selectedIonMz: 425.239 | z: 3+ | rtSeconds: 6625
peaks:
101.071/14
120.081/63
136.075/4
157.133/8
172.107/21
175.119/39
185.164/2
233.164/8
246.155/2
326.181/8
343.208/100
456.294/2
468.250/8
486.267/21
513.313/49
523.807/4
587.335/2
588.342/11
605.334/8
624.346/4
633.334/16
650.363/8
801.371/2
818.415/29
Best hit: ERISFQGLPAR
Posterior probability: 99%
Calculated mass: 1272.6939 Da | Cleavages seen: 7 of 10 | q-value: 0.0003 | Protein: Urocanate hydratase (hutU, Q88CZ6) | Taxon: Pseudomonas putida | Residues whose order the peaks leave open: E1-S4
Annotated peaks: 343.208 y3 | 120.081 Imm-F | 513.313 y5 | 175.119 y1 | 818.415 b7 | 486.267 b4 | 172.107 y3++ | 633.334 b5 | 101.071 Imm-Q | 326.181 y3-NH3 | 624.346 y6-NH3 | 456.294 y4 | 246.155 y2

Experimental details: Biological source: Pseudomonas putida KT2440. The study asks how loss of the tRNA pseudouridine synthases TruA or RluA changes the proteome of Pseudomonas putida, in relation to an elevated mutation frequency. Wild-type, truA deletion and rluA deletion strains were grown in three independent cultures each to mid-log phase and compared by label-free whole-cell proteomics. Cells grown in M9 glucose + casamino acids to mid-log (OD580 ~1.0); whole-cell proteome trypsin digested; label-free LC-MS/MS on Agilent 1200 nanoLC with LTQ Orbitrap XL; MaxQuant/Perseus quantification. Recorded for this sample: strain: PaW85 (KT2440 isogenic); material: whole cells; genotype: truA deletion; medium: M9 glucose + casamino acids; time: mid-log phase. The digesting enzyme was trypsin. The measurements were made on LTQ Orbitrap XL.